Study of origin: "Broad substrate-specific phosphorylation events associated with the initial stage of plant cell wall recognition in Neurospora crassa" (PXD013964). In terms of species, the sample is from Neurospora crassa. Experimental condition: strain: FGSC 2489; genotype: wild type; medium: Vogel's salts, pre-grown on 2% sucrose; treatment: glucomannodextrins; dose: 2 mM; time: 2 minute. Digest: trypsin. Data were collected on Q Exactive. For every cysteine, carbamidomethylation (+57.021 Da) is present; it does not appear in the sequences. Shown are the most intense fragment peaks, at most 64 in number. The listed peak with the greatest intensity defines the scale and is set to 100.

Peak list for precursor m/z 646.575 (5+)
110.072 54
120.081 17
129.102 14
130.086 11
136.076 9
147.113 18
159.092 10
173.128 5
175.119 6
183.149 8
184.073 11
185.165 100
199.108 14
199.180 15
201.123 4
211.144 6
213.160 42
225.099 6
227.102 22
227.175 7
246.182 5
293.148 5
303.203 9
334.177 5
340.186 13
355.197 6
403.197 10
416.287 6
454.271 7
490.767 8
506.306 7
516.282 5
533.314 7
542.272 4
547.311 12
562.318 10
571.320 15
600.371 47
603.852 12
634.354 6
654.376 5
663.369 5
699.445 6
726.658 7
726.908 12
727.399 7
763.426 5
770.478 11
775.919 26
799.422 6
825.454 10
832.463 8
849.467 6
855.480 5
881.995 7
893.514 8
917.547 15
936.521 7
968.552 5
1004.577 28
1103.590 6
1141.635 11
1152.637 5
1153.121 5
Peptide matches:
* VILPELTHVRFIITAGDVIHSFAVPSLGVK: 99%
Monoisotopic mass: 3227.8434 Da
Matched intensity: 69%
Bond coverage: 15 of 29
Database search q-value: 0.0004
Protein's organism: Neurospora crassa
Precursor neutral mass: 3227.839 Da
Order not shown by the fragments: V1-I2, P4-L6, T7-I13, T14-A15, G16-I19, P25-S26
Fragment matches: 110.072 is immonium H, 120.081 is immonium F, 129.102 is y1-18, 130.086 is y1-17, 147.113 is y1, 173.128 is int(SL-28), 183.149 is int(LP-28), 185.165 is a2, 199.108 is int(PE-28), 199.180 is int(IL-28), 201.123 is int(SL), 211.144 is int(LP), 213.160 is b2, 225.099 is int(HS), 227.102 is int(PE), 227.175 is int(IL), 246.182 is y2, 303.203 is y3, 340.186 is int(LPE), 355.197 is int(AVPS), 416.287 is y4, 562.318 is y11-18^2+, 571.320 is y11^2+, 600.371 is y6, 699.445 is y7, 763.426 is y15^2+, 770.478 is y8, 849.467 is y17^2+, 855.480 is y24^3+, 917.547 is y9, 968.552 is y27^3+, 1004.577 is y10, 1141.635 is y11